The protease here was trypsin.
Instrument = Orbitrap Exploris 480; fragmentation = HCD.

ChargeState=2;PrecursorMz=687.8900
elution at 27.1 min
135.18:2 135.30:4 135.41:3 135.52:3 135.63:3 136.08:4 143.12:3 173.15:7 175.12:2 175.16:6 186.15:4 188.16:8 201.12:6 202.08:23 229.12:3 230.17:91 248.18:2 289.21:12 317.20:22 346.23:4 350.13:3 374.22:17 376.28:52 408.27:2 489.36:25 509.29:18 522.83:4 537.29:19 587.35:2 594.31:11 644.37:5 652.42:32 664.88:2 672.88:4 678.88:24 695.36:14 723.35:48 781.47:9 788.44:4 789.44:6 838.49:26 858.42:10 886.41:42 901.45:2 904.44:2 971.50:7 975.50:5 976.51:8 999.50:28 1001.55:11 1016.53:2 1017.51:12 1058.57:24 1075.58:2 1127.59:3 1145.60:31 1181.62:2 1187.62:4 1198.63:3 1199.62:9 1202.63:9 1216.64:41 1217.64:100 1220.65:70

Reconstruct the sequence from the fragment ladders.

A neutral mass of 1373.765 Da follows from the precursor at m/z 687.8900 with charge 2+.

For the y series, read from the C-terminus and start from water plus a proton (19.018):
y1 376.28: +357.26 = K(+229.16)
y2 489.36: +113.08 = L/I
y3 652.42: +163.06 = Y
y4 781.47: +129.05 = E
y5 838.49: +57.02 = G
y6 1001.55: +163.06 = Y
y7 1058.57: +57.02 = G
Last y -> MH+ (whole peptide): 316.20 = S with the terminal +229.16

b series | from N-terminus | start H+ (1.007):
b1 317.20: +316.19 = S with the terminal +229.16
b2 374.22: +57.02 = G
b3 537.29: +163.07 = Y
b4 594.31: +57.02 = G
b5 723.35: +129.04 = E
b6 886.41: +163.06 = Y
b7 999.50: +113.09 = L/I
Between the last b ion and the whole peptide (MH+ - H2O): 357.26 = K(+229.16)

This spectrum was matched to [TMT6plex]-SGYGEYLK[TMT6plex], which has a computed mass of 1373.760 Da. The masses do not tell L from I, so that choice is not read from the ladders.

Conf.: secure, 99%
Identified fragments: imm(Y) (136.08) | intact tag (230.17) | a1 (289.21) | b1 (317.20) | a2 (346.23) | int. YGE (350.13) | b2 (374.22) | y1 (376.28) | y2 (489.36) | a3 (509.29) | b3 (537.29) | b4 (594.31) | y3 (652.42) | prec-H2O^2 (678.88) | a5 (695.36) | b5 (723.35) | y4 (781.47) | y5 (838.49) | a6 (858.42) | b6 (886.41) | a7 (971.50) | b7 (999.50) | y6 (1001.55) | y7 (1058.57)